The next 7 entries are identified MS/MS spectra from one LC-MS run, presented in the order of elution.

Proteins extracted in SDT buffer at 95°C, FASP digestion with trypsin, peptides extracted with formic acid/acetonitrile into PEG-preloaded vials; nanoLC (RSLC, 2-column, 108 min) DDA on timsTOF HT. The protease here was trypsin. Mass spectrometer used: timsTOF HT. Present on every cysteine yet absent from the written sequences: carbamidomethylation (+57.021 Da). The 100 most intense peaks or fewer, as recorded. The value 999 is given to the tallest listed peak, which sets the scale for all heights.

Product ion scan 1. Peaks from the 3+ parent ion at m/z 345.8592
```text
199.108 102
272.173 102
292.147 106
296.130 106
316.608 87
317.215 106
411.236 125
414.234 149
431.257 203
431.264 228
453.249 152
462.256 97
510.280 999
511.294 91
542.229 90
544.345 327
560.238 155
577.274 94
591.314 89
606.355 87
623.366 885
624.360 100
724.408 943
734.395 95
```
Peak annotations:
- 272.173: y_2 +PR
- 510.280: y_4 +TH
- 623.366: y_5 +L
- 724.408: y_6 +T
- 411.236: y_7(2+) +P
- 199.108: internal PT
- 453.249: internal TLTH
Match: VDPTLTHPR - 99%
Observed mass: 1034.556 Da

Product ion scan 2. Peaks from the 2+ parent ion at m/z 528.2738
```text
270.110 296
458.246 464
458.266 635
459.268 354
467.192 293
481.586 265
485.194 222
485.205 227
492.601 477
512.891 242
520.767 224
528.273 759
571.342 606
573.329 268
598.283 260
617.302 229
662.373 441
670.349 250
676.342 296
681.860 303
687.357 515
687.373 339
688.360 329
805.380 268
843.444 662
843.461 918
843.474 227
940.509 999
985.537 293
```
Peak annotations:
- 458.266: y_4
- 571.342: y_5 +I
- 843.461: y_8 +GSQ
- 940.509: y_9 +P
- 270.110: b_3 +DPG
- 485.194: b_5 +SQ
- 598.283: b_6 +I
- 467.192: b_5-H2O
- 528.273: parent(2+)
- 459.268: y_4 isotope
Match: DPGSQIPVDK - 99%
Observed mass: 1054.533 Da

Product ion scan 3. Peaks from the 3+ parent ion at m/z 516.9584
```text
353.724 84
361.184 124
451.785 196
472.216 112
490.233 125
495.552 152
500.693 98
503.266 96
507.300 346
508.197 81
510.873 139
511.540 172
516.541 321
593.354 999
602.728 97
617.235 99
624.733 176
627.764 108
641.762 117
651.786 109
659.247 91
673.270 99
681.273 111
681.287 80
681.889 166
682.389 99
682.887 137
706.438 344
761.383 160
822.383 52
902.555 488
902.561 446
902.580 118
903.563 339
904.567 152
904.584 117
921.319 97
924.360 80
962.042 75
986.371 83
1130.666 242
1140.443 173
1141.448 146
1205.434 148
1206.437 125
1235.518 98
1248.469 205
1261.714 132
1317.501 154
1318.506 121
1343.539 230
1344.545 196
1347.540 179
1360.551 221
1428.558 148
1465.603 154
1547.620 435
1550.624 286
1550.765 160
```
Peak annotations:
- 593.354: y_5
- 706.438: y_6 +L
- 353.724: y_6(2+)
- 902.555: y_8 +PV
- 451.785: y_8(2+)
- 1130.666: y_10 +VE
- 1261.714: y_11 +M
- 681.889: y_12(2+) +T
- 507.300: y_9-H2O(2+)
- 682.389: y_12(2+) isotope
- 682.887: y_12(2+) 2nd isotope
- 903.563: y_8 isotope
- 904.567: y_8 2nd isotope
Match: SVTMVEPVLPAHLR - 90%
Observed mass: 1547.853 Da

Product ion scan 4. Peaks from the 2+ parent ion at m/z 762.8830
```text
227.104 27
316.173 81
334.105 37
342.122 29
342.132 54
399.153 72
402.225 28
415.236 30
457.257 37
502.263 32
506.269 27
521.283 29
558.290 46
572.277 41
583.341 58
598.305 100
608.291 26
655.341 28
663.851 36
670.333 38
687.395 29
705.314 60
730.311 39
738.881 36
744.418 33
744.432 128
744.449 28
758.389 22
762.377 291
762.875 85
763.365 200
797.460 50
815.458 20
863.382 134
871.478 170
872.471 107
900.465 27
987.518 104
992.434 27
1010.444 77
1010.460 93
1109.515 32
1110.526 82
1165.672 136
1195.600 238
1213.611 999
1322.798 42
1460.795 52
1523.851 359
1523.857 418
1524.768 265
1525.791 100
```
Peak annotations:
- 687.395: y_6
- 744.418: y_7 +G
- 815.458: y_8 +A
- 987.518: y_10 +DG
- 1213.611: y_12 +PE
- 663.851: y_13(2+) +L
- 797.460: y_8-H2O
- 1195.600: y_12-H2O
- 598.305: y_12-H2O(2+)
- 655.341: y_13-NH3(2+)
- 762.875: parent(2+)
- 342.132: internal PED
- 399.153: internal PEDG
Match: (-17.03)-QSLPEDGAGDALQIK - 90%
Observed mass: 1523.751 Da

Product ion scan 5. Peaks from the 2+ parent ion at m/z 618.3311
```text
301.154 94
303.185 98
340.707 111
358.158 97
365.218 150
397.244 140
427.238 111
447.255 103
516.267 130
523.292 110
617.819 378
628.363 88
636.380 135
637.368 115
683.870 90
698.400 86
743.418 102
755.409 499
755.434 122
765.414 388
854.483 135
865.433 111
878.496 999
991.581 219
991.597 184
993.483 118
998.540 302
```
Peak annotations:
- 523.292: y_4
- 636.380: y_5 +L
- 765.414: y_6 +E
- 878.496: y_7 +L
- 991.581: y_8 +I
- 358.158: b_3 +DEI
Match: DEILELYVNK - 99%
Observed mass: 1234.648 Da

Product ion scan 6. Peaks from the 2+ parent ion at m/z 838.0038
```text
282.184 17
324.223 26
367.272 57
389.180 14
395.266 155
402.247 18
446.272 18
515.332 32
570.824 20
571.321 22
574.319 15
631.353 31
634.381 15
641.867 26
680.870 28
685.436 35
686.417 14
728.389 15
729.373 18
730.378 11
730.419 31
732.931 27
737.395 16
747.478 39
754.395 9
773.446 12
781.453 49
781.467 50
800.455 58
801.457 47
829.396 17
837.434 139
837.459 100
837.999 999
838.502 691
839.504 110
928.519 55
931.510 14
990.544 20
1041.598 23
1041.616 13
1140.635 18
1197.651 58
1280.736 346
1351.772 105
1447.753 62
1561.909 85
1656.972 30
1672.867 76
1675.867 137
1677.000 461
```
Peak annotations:
- 402.247: y_3 +VQR
- 515.332: y_4 +L
- 685.436: y_6 +AV
- 800.455: y_7 +D
- 928.519: y_8 +Q
- 1041.598: y_9 +L
- 1280.736: y_12 +PAA
- 1351.772: y_13 +A
- 732.931: y_14(2+) +L
- 1561.909: y_15 +P
- 781.453: y_15(2+)
- 324.223: b_3 +LPL
- 395.266: b_4 +A
- 747.478: b_8
- 367.272: a_4
- 837.999: parent(2+)
- 282.184: internal PLA
- 838.502: parent(2+) isotope
Match: LPLAPAALQDAVLVQR - 99%
Observed mass: 1673.993 Da
Another precursor seems to contribute: EVSYGPLEAVGQALSR (2+, m/z 838.44): y_4 446.272, y_6 631.353, y_7 730.419, y_8 801.457, y_11 1140.635, y_14 1447.753

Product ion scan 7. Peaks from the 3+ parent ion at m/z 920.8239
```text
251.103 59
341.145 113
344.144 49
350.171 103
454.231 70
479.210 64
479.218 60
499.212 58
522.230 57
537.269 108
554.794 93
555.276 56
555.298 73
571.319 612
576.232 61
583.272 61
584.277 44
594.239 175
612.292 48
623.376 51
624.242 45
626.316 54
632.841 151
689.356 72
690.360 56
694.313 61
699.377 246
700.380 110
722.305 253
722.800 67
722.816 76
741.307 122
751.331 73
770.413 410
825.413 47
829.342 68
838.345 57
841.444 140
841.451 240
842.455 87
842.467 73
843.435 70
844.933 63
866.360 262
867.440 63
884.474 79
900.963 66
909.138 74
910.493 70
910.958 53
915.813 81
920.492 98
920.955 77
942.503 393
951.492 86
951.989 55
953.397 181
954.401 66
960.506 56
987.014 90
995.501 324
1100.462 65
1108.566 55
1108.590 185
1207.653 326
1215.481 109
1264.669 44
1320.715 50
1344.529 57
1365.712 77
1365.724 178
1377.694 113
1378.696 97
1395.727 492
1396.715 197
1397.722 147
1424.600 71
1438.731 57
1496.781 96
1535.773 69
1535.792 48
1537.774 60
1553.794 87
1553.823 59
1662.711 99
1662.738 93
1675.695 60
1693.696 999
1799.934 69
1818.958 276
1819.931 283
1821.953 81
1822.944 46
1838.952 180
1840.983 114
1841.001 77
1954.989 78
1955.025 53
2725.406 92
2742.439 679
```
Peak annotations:
- 571.319: y_5
- 699.377: y_6 +Q
- 770.413: y_7 +A
- 841.451: y_8 +A
- 942.503: y_9 +T
- 1395.727: y_13
- 1496.781: y_14 +T
- 1553.794: y_15 +G
- 623.376: b_6
- 867.440: b_8 +DE
- 995.501: b_9 +Q
- 1108.590: b_10 +I
- 1207.653: b_11 +V
- 1264.669: b_12 +G
- 1365.724: b_13 +T
- 1818.958: b_17
- 1377.694: y_13-H2O
- 689.356: y_13-H2O(2+)
- 1535.773: y_15-H2O
- 341.145: internal PEN
- 344.144: internal DLD
- 454.231: internal PENL
- 555.276: internal PENLT
- 626.316: internal PENLTA
- 700.380: y_6 isotope
- 842.455: y_8 isotope
- 1378.696: y_13-H2O isotope
Match: LPLADLDEQIVGTPENLTAAQPDALR - 90%
Observed mass: 2759.450 Da